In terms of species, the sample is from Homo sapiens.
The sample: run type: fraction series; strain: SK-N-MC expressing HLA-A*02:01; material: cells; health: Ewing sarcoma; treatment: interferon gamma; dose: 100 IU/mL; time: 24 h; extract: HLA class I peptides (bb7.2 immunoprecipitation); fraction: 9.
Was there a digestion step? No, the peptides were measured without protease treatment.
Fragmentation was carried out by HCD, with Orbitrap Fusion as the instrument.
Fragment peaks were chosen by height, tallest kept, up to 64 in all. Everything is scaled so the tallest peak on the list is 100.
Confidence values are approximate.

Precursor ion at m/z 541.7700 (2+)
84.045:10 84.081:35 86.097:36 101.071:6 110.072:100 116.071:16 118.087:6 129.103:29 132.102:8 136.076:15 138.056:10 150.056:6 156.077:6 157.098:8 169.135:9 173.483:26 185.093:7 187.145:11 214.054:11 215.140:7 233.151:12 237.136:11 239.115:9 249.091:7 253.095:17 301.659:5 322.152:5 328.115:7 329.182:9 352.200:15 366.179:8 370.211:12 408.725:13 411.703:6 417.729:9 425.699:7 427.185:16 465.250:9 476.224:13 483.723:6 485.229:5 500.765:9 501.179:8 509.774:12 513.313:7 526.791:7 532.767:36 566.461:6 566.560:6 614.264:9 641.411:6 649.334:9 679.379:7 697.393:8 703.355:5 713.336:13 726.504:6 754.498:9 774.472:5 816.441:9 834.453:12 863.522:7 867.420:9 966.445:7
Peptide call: TM[Oxidation]HDLVHTI
Match confidence: 0.99
PTMs: oxidation on M2
Molecular formula: C46H75N13O15S
Mass error: +2.6 ppm
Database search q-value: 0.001
Neutral mass: 1081.525 Da
Peak labels:
84.045 10 ?
84.081 35 ?
86.097 36 immonium L/I
101.071 6 ?
110.072 100 immonium H
116.071 16 ?
118.087 6 ?
129.103 29 ?
132.102 8 y1
136.076 15 ?
138.056 10 ?
150.056 6 ?
156.077 6 ?
157.098 8 ?
169.135 9 ?
173.483 26 ?
185.093 7 b2-CH4SO
187.145 11 ?
214.054 11 ?
215.140 7 y2-H2O
233.151 12 y2
237.136 11 int(VH)
239.115 9 int(HT)
249.091 7 b2
253.095 17 int(HD)
301.659 5 ?
322.152 5 b3-CH4SO
328.115 7 ?
329.182 9 ?
352.200 15 y3-H2O
366.179 8 int(HDL)
370.211 12 y3
408.725 13 y7-H2O²⁺
411.703 6 ?
417.729 9 y7²⁺
425.699 7 b7²⁺
427.185 16 ?
465.250 9 int(HDLV)
476.224 13 b8²⁺
483.723 6 ?
485.229 5 ?
500.765 9 ?
501.179 8 b4
509.774 12 precursor-CH4SO²⁺
513.313 7 ?
526.791 7 ?
532.767 36 precursor-H2O²⁺
566.461 6 ?
566.560 6 ?
614.264 9 b5
641.411 6 ?
649.334 9 b6-CH4SO
679.379 7 y6-H2O
697.393 8 y6
703.355 5 ?
713.336 13 b6
726.504 6 ?
754.498 9 ?
774.472 5 ?
816.441 9 y7-H2O
834.453 12 y7
863.522 7 ?
867.420 9 ?
966.445 7 ?